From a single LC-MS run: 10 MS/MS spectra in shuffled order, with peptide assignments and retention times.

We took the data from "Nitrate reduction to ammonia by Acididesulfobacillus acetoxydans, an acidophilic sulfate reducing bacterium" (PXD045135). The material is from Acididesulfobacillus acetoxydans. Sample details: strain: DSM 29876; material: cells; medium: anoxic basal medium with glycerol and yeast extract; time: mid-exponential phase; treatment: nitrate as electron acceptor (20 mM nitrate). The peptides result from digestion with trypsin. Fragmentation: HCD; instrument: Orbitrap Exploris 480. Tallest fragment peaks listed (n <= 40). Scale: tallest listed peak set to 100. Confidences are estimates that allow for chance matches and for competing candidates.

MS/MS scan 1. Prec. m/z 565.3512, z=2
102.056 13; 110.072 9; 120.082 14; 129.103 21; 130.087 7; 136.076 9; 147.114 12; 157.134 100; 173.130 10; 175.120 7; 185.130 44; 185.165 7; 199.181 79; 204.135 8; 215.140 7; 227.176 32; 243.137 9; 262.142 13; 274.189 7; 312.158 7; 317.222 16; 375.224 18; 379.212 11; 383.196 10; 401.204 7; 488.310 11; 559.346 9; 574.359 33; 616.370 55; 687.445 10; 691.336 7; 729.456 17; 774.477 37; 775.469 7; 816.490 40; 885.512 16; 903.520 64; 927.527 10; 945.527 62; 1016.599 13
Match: LLESIGTVLGK (almost certain, 99%)
Peak labels: immonium E (102.06); y1-H2O (129.10); y1-NH3 (130.09); y1 (147.11); a2 (199.18); y2 (204.14); b2 (227.18); y3 (317.22); y6 (574.36); y7 (687.45); y8 (774.48); y9-H2O (885.51); y9 (903.52); y10 (1016.60)
Eluted at 28.6 min

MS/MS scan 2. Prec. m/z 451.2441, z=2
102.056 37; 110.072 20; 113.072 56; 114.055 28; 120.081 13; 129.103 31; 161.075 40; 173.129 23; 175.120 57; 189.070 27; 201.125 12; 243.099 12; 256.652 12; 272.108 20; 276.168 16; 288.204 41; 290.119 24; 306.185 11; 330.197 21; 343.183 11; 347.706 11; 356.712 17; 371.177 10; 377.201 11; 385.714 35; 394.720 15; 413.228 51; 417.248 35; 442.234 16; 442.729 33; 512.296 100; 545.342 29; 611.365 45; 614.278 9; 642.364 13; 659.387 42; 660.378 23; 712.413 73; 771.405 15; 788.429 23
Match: [Acetyl]-AENKEIR (almost certain, 98%)
Peak labels: immonium E (102.06); b1 (114.06); y1 (175.12); b2 (243.10); y2 (288.20); y5++ (330.20); y6-H2O++ (385.71); y6++ (394.72); y3 (417.25); p-H2O++ (442.23); p-NH3++ (442.73); y4 (545.34); b5 (614.28); y5-NH3 (642.36); y5 (659.39); y6-NH3 (771.41); y6 (788.43)
Likely also present: GMTVVHTR (2+), giving b2 (189.07); y2 (276.17); b3 (290.12); y3 (413.23); y4 (512.30); y5 (611.37); y6 (712.41)
Eluted at 6.2 min

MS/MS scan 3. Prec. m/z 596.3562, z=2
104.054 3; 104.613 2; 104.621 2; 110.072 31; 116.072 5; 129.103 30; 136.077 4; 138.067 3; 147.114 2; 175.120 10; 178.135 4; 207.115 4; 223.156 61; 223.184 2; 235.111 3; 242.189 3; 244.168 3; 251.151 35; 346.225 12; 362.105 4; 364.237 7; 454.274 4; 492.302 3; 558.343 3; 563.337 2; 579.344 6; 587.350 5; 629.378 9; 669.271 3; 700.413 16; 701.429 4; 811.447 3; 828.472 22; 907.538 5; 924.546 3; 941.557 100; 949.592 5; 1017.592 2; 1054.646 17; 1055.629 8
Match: HILQAANAVVR (almost certain, 99%)
Peak labels: immonium H (110.07); y1 (175.12); a2 (223.16); b2 (251.15); b3-H2O (346.23); b3 (364.24); b4 (492.30); y5 (558.34); b5 (563.34); p-H2O++ (587.35); y6 (629.38); y7 (700.41); y8-NH3 (811.45); y8 (828.47); y9-NH3 (924.55); y9 (941.56); b10 (1017.59); y10 (1054.65)
Eluted at 13.4 min

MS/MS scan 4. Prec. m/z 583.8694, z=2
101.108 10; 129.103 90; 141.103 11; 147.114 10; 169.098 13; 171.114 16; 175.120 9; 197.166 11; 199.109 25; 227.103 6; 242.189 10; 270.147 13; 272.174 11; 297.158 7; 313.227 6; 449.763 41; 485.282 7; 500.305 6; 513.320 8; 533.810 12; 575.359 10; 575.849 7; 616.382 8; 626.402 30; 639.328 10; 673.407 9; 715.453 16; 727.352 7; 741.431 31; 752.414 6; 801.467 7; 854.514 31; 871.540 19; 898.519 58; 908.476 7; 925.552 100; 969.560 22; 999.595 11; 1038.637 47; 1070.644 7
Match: KLALDLQIPR (almost certain, 99%)
Peak labels: a1 (101.11); y1 (175.12); b2 (242.19); y2 (272.17); b3 (313.23); y4 (513.32); p-NH3++ (575.36); y5 (626.40); y6 (741.43); y7 (854.51); y8 (925.55); y9 (1038.64)
Likely also present: TPAPQWNLIK (2+), giving y1 (147.11); b2 (199.11); b3 (270.15); y5 (673.41); y6 (801.47); y7 (898.52); y8 (969.56)
Eluted at 26.1 min

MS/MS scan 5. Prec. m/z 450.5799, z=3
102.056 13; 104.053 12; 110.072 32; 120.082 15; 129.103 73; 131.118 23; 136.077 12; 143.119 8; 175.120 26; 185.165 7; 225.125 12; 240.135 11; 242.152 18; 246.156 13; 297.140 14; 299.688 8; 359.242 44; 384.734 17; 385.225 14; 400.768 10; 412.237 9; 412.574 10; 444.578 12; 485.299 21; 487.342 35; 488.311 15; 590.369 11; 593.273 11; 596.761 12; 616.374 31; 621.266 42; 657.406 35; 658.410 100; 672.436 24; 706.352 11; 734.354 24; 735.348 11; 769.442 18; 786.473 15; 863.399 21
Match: DDRSFLEKLAR (almost certain, 99%)
Peak labels: immonium E (102.06); immonium F (120.08); y1 (175.12); y2 (246.16); y5-H2O++ (299.69); y3 (359.24); y10+++ (412.24); y10+++ isotope (412.57); p-H2O+++ (444.58); y4 (487.34); a5 (593.27); y5 (616.37); b5 (621.27); a6 (706.35); b6 (734.35); b7 (863.40)
Eluted at 24.6 min

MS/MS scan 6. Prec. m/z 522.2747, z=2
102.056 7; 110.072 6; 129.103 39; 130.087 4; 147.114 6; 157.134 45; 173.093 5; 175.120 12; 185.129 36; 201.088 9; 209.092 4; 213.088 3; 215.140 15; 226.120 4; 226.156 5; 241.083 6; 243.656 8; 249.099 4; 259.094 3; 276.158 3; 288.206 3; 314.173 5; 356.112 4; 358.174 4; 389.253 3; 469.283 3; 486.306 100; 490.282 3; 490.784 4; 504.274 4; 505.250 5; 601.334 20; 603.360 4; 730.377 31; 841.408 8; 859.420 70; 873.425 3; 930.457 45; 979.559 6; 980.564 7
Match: LAEEDPTIR (almost certain, 99%)
Peak labels: immonium E (102.06); a2 (157.13); internal AE-CO (173.09); y1 (175.12); b2 (185.13); internal AE (201.09); internal DP (213.09); internal TI (215.14); internal EE-H2O (241.08); y4++ (243.66); internal EE (259.09); y2 (288.21); b3 (314.17); y3 (389.25); y4-NH3 (469.28); y4 (486.31); y5 (601.33); y6 (730.38); y7-H2O (841.41); y7 (859.42); y8 (930.46)
Eluted at 11.5 min

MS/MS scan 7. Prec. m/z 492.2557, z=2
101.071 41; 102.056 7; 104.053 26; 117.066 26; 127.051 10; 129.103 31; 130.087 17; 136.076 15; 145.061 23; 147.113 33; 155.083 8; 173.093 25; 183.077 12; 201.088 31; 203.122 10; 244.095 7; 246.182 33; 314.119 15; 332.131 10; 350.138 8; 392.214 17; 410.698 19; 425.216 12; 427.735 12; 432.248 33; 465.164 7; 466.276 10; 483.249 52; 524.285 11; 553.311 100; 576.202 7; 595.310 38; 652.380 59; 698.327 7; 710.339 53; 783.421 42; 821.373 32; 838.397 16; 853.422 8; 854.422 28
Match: EAMVSYRK (almost certain, 99%)
Peak labels: a1 (102.06); immonium M (104.05); y1-H2O (129.10); y1-NH3 (130.09); immonium Y (136.08); y1 (147.11); a2 (173.09); b2-H2O (183.08); b2 (201.09); b3-H2O (314.12); b3 (332.13); y6++ (392.21); y7++ (427.74); y3 (466.28); p-H2O++ (483.25); y4 (553.31); y5 (652.38); y6 (783.42)
Likely also present: GSQDYGEVK (2+), giving b2 (145.06); y2 (246.18); y4 (432.25); y5 (595.31); y6 (710.34); y7 (838.40)
Eluted at 7.3 min

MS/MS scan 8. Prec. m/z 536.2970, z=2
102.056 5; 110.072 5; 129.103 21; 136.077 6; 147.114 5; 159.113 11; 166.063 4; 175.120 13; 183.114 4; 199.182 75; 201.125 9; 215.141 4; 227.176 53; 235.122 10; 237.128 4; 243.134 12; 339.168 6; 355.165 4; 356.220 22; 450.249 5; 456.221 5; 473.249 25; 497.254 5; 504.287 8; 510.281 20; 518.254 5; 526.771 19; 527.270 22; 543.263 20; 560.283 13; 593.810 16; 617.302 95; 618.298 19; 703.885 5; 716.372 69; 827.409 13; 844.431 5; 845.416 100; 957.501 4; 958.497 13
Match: LLEVGSPNSR (almost certain, 99%)
Peak labels: immonium E (102.06); y1 (175.12); a2 (199.18); internal LE-CO (215.14); b2 (227.18); internal LE (243.13); b3 (356.22); y4-NH3 (456.22); y4 (473.25); y5 (560.28); y6 (617.30); y7 (716.37); y8-H2O (827.41); y8 (845.42); y9 (958.50)
Eluted at 13.4 min

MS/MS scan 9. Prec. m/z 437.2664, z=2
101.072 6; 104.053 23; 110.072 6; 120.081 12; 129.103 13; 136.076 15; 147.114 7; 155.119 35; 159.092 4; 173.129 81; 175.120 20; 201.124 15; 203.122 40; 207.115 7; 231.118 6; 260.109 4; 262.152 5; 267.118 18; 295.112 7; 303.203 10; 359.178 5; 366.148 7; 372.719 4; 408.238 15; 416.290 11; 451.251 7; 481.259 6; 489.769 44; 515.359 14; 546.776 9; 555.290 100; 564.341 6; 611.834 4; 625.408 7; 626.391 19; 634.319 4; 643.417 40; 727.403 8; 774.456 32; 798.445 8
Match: VMQVLGVK (almost certain, 99%)
Peak labels: immonium Q (101.07); immonium M (104.05); y1-H2O (129.10); y1 (147.11); a2 (203.12); b2 (231.12); y3 (303.20); b3 (359.18); y4 (416.29); y5 (515.36); y6-NH3 (626.39); y6 (643.42); y7 (774.46)
Eluted at 18.1 min

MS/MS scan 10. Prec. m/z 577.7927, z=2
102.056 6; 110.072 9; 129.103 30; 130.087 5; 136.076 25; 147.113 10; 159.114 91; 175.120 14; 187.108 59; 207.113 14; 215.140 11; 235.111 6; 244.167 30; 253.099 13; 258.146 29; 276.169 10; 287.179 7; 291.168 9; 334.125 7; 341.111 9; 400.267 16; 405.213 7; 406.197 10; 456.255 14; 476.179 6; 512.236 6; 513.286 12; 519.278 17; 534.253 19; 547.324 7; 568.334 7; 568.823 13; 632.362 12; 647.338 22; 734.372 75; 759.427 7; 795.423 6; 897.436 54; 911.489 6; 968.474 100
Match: SVAYSIEETR (almost certain, 99%)
Peak labels: immonium E (102.06); immonium Y (136.08); a2 (159.11); y1 (175.12); b2 (187.11); internal AY-CO (207.11); internal AY (235.11); b3 (258.15); y2 (276.17); y3 (405.21); y4 (534.25); y5 (647.34); y6 (734.37); y7 (897.44); y8 (968.47)
Eluted at 15.7 min